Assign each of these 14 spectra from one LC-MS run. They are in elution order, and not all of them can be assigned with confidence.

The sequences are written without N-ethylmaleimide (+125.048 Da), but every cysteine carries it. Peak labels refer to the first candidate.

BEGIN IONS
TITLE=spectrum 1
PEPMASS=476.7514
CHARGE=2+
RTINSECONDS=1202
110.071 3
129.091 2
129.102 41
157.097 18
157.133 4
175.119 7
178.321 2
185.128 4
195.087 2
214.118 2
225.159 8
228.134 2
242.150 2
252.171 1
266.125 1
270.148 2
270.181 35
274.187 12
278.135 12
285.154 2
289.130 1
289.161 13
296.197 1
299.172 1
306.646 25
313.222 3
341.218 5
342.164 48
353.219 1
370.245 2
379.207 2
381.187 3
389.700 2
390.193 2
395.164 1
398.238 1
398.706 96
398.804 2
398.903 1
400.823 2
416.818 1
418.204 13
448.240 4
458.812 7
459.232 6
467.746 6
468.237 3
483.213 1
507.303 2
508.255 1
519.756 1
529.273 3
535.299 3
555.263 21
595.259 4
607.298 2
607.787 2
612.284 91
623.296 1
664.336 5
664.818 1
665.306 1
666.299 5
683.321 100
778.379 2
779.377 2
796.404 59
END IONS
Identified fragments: 175.119 y1, 289.161 y2, 418.204 y3, 555.263 y4, 278.135 y4++, 612.284 y5, 306.646 y5++, 683.321 y6, 342.164 y6++, 796.404 y7, 398.706 y7++, 448.240 y8++, 157.097 b2, 270.181 b3, 341.218 b4, 398.238 b5, 535.299 b6, 664.336 b7, 778.379 b8, 389.700 b8++, 595.259 y5-NH3, 665.306 y6-H2O, 666.299 y6-NH3, 779.377 y7-NH3, 390.193 y7-NH3++, 252.171 b3-H2O, 129.102 a2, 313.222 a4, 370.245 a5, 507.303 a6, 467.746 precursor-H2O++, 468.237 precursor-NH3++, 157.133 internal LA-CO, 185.128 internal LA, 195.087 internal GH, 242.150 internal LAG, 266.125 internal AGH, 379.207 internal LAGH, 395.164 internal AGHE, 110.071 immonium H
Candidate peptides: {"GVLAGHENR": 0.99}
Precursor error: -0.4 ppm
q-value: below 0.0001
Precursor neutral mass: 951.488 Da
Stretches of unproven order: none

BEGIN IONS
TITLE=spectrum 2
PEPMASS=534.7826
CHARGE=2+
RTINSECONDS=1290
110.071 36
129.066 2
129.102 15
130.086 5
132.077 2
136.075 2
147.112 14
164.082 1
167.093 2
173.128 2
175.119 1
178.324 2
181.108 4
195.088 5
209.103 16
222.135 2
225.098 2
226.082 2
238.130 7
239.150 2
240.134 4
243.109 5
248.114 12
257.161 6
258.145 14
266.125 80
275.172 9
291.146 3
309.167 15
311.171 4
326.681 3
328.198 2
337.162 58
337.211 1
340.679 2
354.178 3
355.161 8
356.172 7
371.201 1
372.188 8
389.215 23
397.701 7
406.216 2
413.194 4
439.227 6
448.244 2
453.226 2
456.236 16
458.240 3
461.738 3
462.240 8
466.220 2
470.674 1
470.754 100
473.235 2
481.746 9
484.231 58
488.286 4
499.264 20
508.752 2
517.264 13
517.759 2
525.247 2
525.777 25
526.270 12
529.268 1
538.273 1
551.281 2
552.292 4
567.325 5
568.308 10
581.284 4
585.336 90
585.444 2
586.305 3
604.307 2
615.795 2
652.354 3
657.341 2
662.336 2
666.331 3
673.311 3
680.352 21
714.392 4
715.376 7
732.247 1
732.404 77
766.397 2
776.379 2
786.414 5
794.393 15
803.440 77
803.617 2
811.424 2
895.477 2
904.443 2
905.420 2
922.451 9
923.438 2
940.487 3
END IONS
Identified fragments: 147.112 y1, 275.172 y2, 389.215 y3, 488.286 y4, 585.336 y5, 732.404 y6, 803.440 y7, 470.754 y8++, 499.264 y9++, 129.066 b2, 266.125 b3, 337.162 b4, 484.231 b5, 581.284 b6, 291.146 b6++, 680.352 b7, 340.679 b7++, 794.393 b8, 397.701 b8++, 922.451 b9, 129.102 y1-H2O, 130.086 y1-NH3, 257.161 y2-H2O, 258.145 y2-NH3, 371.201 y3-H2O, 372.188 y3-NH3, 568.308 y5-NH3, 715.376 y6-NH3, 786.414 y7-NH3, 462.240 y8-NH3++, 248.114 b3-H2O, 466.220 b5-H2O, 662.336 b7-H2O, 776.379 b8-H2O, 904.443 b9-H2O, 905.420 b9-NH3, 238.130 a3, 309.167 a4, 456.236 a5, 652.354 a7, 766.397 a8, 525.777 precursor-H2O++, 526.270 precursor-NH3++, 167.093 internal GH-CO, 181.108 internal HA-CO, 195.088 internal GH, 209.103 internal HA, 243.109 internal NQ, 311.171 internal PVN, 356.172 internal HAF, 413.194 internal GHAF, 439.227 internal PVNQ, 453.226 internal HAFP, 458.240 internal FPVN, 110.071 immonium H
Candidate peptides: {"AGHAFPVNQK": 0.99}
Precursor error: -0.5 ppm
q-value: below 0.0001
Precursor neutral mass: 1067.551 Da
Stretches of unproven order: none

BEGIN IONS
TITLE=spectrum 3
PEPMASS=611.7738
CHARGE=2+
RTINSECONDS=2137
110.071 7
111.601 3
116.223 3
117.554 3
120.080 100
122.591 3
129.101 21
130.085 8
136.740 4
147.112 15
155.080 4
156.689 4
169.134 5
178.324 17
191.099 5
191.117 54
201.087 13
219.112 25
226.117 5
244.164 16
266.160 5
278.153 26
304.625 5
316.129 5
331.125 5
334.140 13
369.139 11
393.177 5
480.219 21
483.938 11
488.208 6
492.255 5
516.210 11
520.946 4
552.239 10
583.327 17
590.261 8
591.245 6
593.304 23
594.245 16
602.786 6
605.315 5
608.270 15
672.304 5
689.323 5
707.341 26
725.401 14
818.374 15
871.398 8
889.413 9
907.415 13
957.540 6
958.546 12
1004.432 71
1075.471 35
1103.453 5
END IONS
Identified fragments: 147.112 y1, 278.153 y2, 393.177 y3, 480.219 y4, 608.270 y5, 707.341 y6, 818.374 y7, 889.413 y8, 1004.432 y9, 1075.471 y10, 219.112 b2, 334.140 b3, 516.210 b5, 129.101 y1-H2O, 130.085 y1-NH3, 590.261 y5-H2O, 591.245 y5-NH3, 689.323 y6-H2O, 871.398 y8-H2O, 316.129 b3-H2O, 191.117 a2, 331.125 internal QSD, 369.139 internal ADAE[-18.0106], 120.080 immonium F
Candidate peptides: {"FADAE[-18.0106]VQSDMK": 0.85}
Precursor error: -0.4 ppm
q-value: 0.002
Precursor neutral mass: 1221.533 Da
Stretches of unproven order: none

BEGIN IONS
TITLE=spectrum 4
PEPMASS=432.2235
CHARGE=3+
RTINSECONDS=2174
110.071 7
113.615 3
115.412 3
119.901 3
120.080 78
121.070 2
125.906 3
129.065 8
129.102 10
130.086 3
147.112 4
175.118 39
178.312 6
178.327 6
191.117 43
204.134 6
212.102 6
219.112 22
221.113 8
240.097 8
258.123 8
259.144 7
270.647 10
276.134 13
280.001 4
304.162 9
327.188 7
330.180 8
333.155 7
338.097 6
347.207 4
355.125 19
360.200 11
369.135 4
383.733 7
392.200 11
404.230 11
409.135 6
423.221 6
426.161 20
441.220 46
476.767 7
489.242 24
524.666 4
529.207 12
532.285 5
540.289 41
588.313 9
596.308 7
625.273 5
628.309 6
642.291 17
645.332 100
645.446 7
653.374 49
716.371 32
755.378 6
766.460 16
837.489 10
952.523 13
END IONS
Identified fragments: 175.118 y1, 304.162 y2, 441.220 y3, 221.113 y3++, 540.289 y4, 270.647 y4++, 653.374 y5, 327.188 y5++, 766.460 y6, 383.733 y6++, 837.489 y7, 952.523 y8, 476.767 y8++, 529.207 b5, 642.291 b6, 755.378 b7, 532.285 y9-NH3++, 625.273 b6-NH3, 110.071 immonium H
Candidate peptides: {"MT[-18.0106]QDAILVHER": 0.85}
Precursor error: -1.0 ppm
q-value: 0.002
Precursor neutral mass: 1293.649 Da
Stretches of unproven order: M1-Q3

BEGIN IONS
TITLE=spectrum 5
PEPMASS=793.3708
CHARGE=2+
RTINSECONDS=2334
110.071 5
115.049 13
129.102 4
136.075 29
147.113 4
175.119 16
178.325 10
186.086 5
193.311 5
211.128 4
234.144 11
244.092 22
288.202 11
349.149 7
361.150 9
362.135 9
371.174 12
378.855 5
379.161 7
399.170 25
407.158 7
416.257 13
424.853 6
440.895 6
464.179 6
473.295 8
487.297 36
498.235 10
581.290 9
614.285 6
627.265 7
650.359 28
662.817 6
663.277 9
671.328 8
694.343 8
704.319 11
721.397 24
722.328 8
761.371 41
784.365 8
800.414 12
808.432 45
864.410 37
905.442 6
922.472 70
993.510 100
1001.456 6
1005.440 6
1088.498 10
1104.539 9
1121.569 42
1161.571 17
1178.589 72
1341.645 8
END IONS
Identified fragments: 175.119 y1, 288.202 y2, 416.257 y3, 487.297 y4, 650.359 y5, 721.397 y6, 808.432 y7, 922.472 y8, 993.510 y9, 1121.569 y10, 1178.589 y11, 1341.645 y12, 671.328 y12++, 115.049 b2, 244.092 b3, 407.158 b4, 464.179 b5, 663.277 b7, 905.442 y8-NH3, 1104.539 y10-NH3, 1161.571 y11-NH3, 581.290 y11-NH3++, 662.817 y12-NH3++, 379.161 a4, 784.365 precursor-NH3++, 186.086 internal GQ, 349.149 internal YGQ, 136.075 immonium Y
Candidate peptides: {"GGEYGQANSAYAQLR selected as M+1": 0.99}
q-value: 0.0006
Precursor neutral mass: 1584.727 Da (M+1 peak)
Stretches of unproven order: none

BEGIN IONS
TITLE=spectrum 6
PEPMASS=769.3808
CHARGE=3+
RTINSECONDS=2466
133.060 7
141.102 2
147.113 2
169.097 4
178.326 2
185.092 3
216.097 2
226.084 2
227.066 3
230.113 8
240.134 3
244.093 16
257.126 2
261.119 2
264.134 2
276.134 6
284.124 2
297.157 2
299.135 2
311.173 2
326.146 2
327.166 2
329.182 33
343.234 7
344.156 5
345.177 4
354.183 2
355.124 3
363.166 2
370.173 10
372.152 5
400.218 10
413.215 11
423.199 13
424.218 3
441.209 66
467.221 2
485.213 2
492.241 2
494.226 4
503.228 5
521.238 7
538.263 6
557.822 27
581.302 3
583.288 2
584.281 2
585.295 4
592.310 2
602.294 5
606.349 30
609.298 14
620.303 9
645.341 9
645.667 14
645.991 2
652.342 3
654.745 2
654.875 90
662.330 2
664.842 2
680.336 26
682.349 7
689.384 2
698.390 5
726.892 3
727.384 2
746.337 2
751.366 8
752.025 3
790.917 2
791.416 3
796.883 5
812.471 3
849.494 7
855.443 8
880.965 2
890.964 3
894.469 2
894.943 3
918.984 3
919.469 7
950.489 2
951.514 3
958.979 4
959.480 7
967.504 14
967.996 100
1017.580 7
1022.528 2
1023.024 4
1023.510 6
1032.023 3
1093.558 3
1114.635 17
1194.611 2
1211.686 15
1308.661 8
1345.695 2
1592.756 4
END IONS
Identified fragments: 147.113 y1, 343.234 y3, 812.471 y8, 727.384 y14++, 791.416 y15++, 855.443 y16++, 890.964 y17++, 919.469 y18++, 967.996 y19++, 645.667 y19+++, 1032.023 y20++, 244.093 b2, 372.152 b3, 698.390 y7-NH3, 959.480 y19-NH3++, 1023.510 y20-NH3++, 226.084 b2-H2O, 227.066 b2-NH3, 355.124 b3-NH3, 216.097 a2, 344.156 a3, 257.126 internal GAQ
Candidate peptides: {"DQQPGAQQN[+0.9840]QQGGRPMAGLPVK": 0.30, "DQQPGAQQNQQ[+0.9840]GGRPMAGLPVK": 0.20, "DQQPGAQQ[+0.9840]NQQGGRPMAGLPVK": 0.15, "DQQPGAQQNQ[+0.9840]QGGRPMAGLPVK": 0.10}
The site of the modification is ambiguous.
Precursor neutral mass: 2305.121 Da

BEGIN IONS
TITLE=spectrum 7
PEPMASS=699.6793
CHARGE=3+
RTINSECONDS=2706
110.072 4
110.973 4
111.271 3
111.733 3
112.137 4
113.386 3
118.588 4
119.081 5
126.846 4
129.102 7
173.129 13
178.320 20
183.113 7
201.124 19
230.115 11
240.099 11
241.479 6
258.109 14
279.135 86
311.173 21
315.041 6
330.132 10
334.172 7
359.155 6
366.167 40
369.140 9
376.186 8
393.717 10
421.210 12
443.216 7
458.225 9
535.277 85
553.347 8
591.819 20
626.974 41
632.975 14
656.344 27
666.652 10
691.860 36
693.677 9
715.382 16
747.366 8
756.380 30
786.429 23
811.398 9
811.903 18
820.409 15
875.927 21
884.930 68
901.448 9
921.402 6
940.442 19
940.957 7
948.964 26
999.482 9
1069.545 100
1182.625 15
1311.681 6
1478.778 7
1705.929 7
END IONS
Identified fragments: 715.382 y5, 786.429 y6, 393.717 y6++, 901.448 y7, 1069.545 y9, 535.277 y9++, 1182.625 y10, 591.819 y10++, 1311.681 y11, 656.344 y11++, 691.860 y12++, 756.380 y13++, 820.409 y14++, 884.930 y15++, 948.964 y16++, 632.975 y16+++, 999.482 y17++, 201.124 b2, 458.225 b4, 129.102 y1-H2O, 747.366 y13-H2O++, 811.398 y14-H2O++, 811.903 y14-NH3++, 875.927 y15-H2O++, 940.442 y16-NH3++, 183.113 b2-H2O, 311.173 b3-H2O, 173.129 a2, 693.677 precursor-H2O+++, 230.115 internal TQ, 240.099 internal QE-H2O, 258.109 internal QE, 330.132 internal EAE, 359.155 internal TQE, 443.216 internal EAEL
Candidate peptides: {"VTQEQEAELPADAPRPW[+31.9898]K": 0.85}
Precursor error: -0.7 ppm
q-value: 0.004
Organism: Rhodotorula toruloides
Precursor neutral mass: 2096.016 Da
Stretches of unproven order: P10-A11, P14-K18

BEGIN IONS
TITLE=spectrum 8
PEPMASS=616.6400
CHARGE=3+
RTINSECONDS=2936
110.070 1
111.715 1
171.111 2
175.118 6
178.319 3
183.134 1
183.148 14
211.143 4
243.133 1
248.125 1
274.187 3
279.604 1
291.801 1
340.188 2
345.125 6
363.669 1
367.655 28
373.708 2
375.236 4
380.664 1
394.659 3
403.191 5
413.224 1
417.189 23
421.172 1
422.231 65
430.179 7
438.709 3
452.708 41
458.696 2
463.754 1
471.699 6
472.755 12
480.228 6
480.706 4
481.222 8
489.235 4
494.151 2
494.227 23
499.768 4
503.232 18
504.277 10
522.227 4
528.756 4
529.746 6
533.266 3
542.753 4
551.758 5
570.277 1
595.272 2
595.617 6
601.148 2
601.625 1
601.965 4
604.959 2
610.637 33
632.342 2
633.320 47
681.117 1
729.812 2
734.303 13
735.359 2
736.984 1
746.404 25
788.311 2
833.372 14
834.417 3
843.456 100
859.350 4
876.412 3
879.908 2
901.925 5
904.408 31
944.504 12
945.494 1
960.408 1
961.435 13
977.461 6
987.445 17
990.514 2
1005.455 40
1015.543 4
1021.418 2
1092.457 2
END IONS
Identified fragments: 175.118 y1, 274.187 y2, 375.236 y3, 504.277 y4, 633.320 y5, 746.404 y6, 373.708 y6++, 843.456 y7, 422.231 y7++, 944.504 y8, 472.755 y8++, 1015.543 y9, 522.227 b3, 734.303 b5, 367.655 b5++, 833.372 b6, 417.189 b6++, 904.408 b7, 452.708 b7++, 1005.455 b8, 503.232 b8++, 551.758 b9++, 413.224 y7-H2O++, 463.754 y8-H2O++, 987.445 b8-H2O, 542.753 b9-H2O++, 494.227 a3, 876.412 a7, 977.461 a8, 610.637 precursor-H2O+++, 171.111 internal VA, 183.148 internal PI-CO, 211.143 internal PI, 243.133 internal IE, 340.188 internal PIE, 570.277 internal PIEET, 110.070 immonium H
Candidate peptides: {"CHRPDVATPIEETVR": 0.99}
Precursor error: -0.8 ppm
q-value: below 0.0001
Precursor neutral mass: 1846.898 Da
Stretches of unproven order: C1-R3, P4-D5

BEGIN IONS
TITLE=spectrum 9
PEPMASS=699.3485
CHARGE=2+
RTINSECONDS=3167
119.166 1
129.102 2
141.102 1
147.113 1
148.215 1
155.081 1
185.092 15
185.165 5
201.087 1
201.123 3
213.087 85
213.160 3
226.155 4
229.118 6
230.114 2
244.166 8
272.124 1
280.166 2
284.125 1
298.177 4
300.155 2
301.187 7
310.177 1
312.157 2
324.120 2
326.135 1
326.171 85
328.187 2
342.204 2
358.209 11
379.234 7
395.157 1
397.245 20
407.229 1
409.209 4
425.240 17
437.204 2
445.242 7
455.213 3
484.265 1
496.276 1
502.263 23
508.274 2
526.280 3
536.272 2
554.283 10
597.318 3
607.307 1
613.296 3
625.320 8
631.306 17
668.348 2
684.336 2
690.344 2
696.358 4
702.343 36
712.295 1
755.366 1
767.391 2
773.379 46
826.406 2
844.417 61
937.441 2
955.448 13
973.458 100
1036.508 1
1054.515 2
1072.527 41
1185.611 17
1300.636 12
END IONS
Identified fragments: 147.113 y1, 244.166 y2, 301.187 y3, 358.209 y4, 445.242 y5, 502.263 y6, 631.306 y7, 702.343 y8, 773.379 y9, 844.417 y10, 973.458 y11, 1072.527 y12, 1185.611 y13, 1300.636 y14, 213.087 b2, 326.171 b3, 425.240 b4, 554.283 b5, 625.320 b6, 696.358 b7, 767.391 b8, 129.102 y1-H2O, 226.155 y2-H2O, 613.296 y7-H2O, 684.336 y8-H2O, 755.366 y9-H2O, 826.406 y10-H2O, 955.448 y11-H2O, 1054.515 y12-H2O, 407.229 b4-H2O, 536.272 b5-H2O, 607.307 b6-H2O, 185.092 a2, 298.177 a3, 397.245 a4, 690.344 precursor-H2O++, 155.081 internal GP, 185.165 internal LV-CO, 201.087 internal EA, 201.123 internal DL-CO, 213.160 internal LV, 229.118 internal DL, 272.124 internal EAA, 300.155 internal VEA, 328.187 internal DLV, 342.204 internal LVE
Candidate peptides: {"PDLVEAAAEGSGGPK": 0.99}
Precursor error: -0.7 ppm
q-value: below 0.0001
Precursor neutral mass: 1396.682 Da
Stretches of unproven order: none

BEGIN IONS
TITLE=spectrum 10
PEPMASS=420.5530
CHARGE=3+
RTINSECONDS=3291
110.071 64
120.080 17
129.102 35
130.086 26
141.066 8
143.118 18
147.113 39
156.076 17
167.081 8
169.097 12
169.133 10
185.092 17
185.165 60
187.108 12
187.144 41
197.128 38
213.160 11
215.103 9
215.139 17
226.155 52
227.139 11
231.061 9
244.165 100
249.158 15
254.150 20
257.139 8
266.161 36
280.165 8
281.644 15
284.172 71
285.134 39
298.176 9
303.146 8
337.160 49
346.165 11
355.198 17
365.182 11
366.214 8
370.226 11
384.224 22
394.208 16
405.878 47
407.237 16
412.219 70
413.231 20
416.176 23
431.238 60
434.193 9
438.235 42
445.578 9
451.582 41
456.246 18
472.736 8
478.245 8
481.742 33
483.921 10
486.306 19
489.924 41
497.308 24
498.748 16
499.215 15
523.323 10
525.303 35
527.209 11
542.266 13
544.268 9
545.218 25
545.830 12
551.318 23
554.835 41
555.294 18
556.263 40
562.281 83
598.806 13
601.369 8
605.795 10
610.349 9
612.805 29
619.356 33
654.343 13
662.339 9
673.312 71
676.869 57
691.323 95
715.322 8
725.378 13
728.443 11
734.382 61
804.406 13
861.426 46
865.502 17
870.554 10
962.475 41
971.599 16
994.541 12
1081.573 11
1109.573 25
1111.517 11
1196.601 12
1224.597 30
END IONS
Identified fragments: 147.113 y1, 284.172 y2, 431.238 y3, 562.281 y4, 281.644 y4++, 691.323 y5, 346.165 y5++, 804.406 y6, 861.426 y7, 962.475 y8, 481.742 y8++, 185.092 b2, 298.176 b3, 456.246 b5, 129.102 y1-H2O, 130.086 y1-NH3, 266.161 y2-H2O, 413.231 y3-H2O, 544.268 y4-H2O, 673.312 y5-H2O, 337.160 y5-H2O++, 472.736 y8-H2O++, 167.081 b2-H2O, 280.165 b3-H2O, 438.235 b5-H2O, 551.318 b6-H2O, 416.176 internal MFH, 545.218 internal EMFH, 110.071 immonium H, 120.080 immonium F
Candidate peptides: {"T[-18.0106]TLTGIEMFHK": 0.45, "TT[-18.0106]LTGIEMFHK": 0.45}
The site of the modification is ambiguous.
Precursor neutral mass: 1258.637 Da

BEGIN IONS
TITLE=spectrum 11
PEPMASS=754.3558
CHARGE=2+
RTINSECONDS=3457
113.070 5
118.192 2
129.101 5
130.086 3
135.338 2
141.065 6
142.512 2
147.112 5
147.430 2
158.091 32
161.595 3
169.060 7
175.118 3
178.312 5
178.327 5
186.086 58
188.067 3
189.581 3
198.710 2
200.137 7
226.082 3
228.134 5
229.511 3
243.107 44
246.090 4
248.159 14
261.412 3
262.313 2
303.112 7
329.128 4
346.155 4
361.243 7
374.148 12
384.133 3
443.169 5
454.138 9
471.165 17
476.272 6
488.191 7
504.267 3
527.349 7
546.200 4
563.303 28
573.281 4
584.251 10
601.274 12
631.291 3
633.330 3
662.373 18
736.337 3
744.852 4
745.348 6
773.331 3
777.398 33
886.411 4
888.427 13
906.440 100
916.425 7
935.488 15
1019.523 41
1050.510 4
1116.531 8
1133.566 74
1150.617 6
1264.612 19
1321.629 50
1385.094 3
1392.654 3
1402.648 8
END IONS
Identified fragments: 147.112 y1, 248.159 y2, 361.243 y3, 476.272 y4, 563.303 y5, 662.373 y6, 777.398 y7, 906.440 y8, 1019.523 y9, 1133.566 y10, 1264.612 y11, 1321.629 y12, 1392.654 y13, 186.086 b2, 243.107 b3, 374.148 b4, 488.191 b5, 601.274 b6, 129.101 y1-H2O, 130.086 y1-NH3, 888.427 y8-H2O, 1116.531 y10-NH3, 169.060 b2-NH3, 226.082 b3-NH3, 471.165 b5-NH3, 584.251 b6-NH3, 158.091 a2, 346.155 a4, 573.281 a6, 744.852 precursor-H2O++, 745.348 precursor-NH3++, 200.137 internal NI-CO, 228.134 internal NI, 246.090 internal MN, 303.112 internal GMN
Candidate peptides: {"NAGMNIEDVSDITK selected as M+1": 0.90}
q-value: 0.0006
Organism: Rhodotorula toruloides
Precursor neutral mass: 1506.697 Da (M+1 peak)
Stretches of unproven order: none

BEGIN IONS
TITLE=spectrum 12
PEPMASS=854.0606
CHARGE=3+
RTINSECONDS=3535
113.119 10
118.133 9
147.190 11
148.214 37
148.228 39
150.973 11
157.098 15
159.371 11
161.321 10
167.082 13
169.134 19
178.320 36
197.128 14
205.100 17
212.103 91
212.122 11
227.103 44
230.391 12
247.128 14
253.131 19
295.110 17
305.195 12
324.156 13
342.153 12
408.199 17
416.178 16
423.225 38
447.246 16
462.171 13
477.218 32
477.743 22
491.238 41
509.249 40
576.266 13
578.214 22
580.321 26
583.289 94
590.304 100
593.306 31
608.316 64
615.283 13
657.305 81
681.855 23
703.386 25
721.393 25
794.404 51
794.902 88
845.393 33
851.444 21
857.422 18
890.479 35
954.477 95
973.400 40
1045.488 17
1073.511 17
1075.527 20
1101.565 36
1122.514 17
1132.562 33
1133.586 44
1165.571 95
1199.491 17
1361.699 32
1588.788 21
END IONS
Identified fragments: 657.305 y5, 857.422 y7, 954.477 y8, 477.743 y8++, 1165.571 y10, 583.289 y10++, 1361.699 y12, 794.404 y14++, 416.178 b4, 973.400 b8, 1199.491 b10, 593.306 y5-CH4SO, 890.479 y8-CH4SO, 324.156 internal PEP, 423.225 internal PEPV, 794.902 y14++ 13C
Candidate peptides: {"ASQESECIPEPVPNPSLPEHM[+15.9949]K": 0.70, "ASQESECIPEPVPNPSLPEH[+15.9949]MK": 0.15}
The site of the modification is ambiguous.
Precursor neutral mass: 2559.160 Da

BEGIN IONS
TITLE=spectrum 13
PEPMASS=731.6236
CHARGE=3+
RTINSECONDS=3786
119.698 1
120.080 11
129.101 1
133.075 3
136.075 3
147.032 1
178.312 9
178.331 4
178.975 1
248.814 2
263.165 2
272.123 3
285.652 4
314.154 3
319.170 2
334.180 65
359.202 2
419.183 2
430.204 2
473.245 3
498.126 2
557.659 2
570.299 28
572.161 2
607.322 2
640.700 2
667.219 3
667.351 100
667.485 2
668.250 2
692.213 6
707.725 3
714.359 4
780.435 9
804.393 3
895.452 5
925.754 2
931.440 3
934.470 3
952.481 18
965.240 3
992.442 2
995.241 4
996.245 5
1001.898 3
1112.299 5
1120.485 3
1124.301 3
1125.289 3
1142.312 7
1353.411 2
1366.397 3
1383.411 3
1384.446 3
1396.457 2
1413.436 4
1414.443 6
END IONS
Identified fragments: 359.202 y3, 473.245 y4, 570.299 y5, 285.652 y5++, 667.351 y6, 334.180 y6++, 780.435 y7, 895.452 y8, 952.481 y9, 995.241 b9, 1142.312 b10, 1413.436 b13, 934.470 y9-H2O, 1124.301 b10-H2O, 272.123 internal VGD, 120.080 immonium F, 136.075 immonium Y, 996.245 b9 13C, 1414.443 b13 13C
Candidate peptides: {"SSESASYDDFVGDLPPNSPR with an iron(III) ion in place of three protons (+52.911 Da); the site is not settled": 0.40}
Precursor neutral mass: 2191.849 Da

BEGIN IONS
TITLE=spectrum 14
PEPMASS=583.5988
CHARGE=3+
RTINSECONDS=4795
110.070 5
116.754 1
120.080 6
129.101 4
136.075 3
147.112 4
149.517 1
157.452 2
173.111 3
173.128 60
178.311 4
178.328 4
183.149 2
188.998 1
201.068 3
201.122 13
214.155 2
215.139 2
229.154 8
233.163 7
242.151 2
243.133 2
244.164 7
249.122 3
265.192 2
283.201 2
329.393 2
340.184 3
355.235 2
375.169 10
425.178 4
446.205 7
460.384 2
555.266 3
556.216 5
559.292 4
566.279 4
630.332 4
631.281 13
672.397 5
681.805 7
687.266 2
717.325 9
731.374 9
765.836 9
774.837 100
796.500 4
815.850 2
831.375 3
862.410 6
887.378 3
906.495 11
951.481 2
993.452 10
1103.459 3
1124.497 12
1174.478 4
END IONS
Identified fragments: 147.112 y1, 375.169 y2, 446.205 y3, 559.292 y4, 630.332 y5, 731.374 y6, 862.410 y7, 993.452 y8, 1124.497 y9, 631.281 y10++, 681.805 y11++, 717.325 y12++, 774.837 y13++, 831.375 y14++, 201.122 b2, 887.378 b8, 129.101 y1-H2O, 765.836 y13-H2O++, 173.128 a2, 425.178 internal DATH, 110.070 immonium H
Candidate peptides: {"SLDATHMMMTALACK": 0.99}
Precursor error: -1.1 ppm
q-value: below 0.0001
Precursor neutral mass: 1747.775 Da
Stretches of unproven order: none

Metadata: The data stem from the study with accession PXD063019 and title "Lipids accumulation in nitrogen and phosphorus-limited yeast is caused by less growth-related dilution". Organisms in this study: Yarrowia lipolytica and Rhodotorula toruloides. Sample conditions: strain: IFO0880; material: cells; method: label-free data-dependent acquisition, Orbitrap Fusion Lumos. Proteins were cut into peptides with trypsin. Dissociation method: HCD.